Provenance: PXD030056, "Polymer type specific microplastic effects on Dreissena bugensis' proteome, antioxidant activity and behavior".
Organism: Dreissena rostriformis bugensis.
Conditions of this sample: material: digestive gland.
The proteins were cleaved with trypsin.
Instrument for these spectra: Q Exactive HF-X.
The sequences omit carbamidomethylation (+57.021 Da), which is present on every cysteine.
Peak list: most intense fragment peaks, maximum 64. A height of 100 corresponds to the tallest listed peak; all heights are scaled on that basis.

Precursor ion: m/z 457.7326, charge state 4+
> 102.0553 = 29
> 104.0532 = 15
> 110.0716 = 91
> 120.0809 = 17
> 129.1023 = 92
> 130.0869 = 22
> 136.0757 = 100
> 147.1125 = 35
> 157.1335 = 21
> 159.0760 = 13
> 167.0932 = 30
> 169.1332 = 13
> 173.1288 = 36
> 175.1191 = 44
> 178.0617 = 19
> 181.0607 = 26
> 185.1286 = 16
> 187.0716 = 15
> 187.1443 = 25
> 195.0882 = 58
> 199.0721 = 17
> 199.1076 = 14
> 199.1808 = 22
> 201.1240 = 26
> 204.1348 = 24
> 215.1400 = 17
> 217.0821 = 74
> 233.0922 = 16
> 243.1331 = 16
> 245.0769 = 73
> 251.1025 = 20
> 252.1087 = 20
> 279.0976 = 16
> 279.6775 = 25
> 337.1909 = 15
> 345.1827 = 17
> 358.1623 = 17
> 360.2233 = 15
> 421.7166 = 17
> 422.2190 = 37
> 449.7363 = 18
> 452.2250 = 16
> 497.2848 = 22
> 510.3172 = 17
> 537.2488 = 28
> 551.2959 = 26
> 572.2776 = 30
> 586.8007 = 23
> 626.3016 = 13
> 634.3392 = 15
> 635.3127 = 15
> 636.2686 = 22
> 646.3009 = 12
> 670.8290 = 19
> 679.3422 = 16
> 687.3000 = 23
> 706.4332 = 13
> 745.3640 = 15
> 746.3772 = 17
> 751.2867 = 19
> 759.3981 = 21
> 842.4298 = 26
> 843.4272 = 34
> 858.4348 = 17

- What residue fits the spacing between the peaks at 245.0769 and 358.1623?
  Subtraction gives 113.0854, which matches the residue mass of leucine or isoleucine (L/I) (113.0841).

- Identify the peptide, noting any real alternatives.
  DEILANGGSISHHHGVGK
Reliability: 99%

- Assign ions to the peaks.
  147.1125 y1, 204.1348 y2, 360.2233 y4, 497.2848 y5, 634.3392 y6, 858.4348 y8, 586.8007 y12++, 679.3422 y14++, 245.0769 b2, 358.1623 b3, 129.1023 y1-H2O, 130.0869 y1-NH3, 635.3127 y13-NH3++, 670.8290 y14-NH3++, 217.0821 a2, 102.0553 immonium E, 110.0716 immonium H

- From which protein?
  Alkylglycerone-phosphate synthase (DPMN_078124, A0A9D4BQ83, Dreissena polymorpha), residues 545 to 562.

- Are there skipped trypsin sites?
  Missed sites: 0.

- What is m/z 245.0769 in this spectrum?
  What appears at m/z 245.0769 is b2, namely the first 2 residues (DE), charge 1+.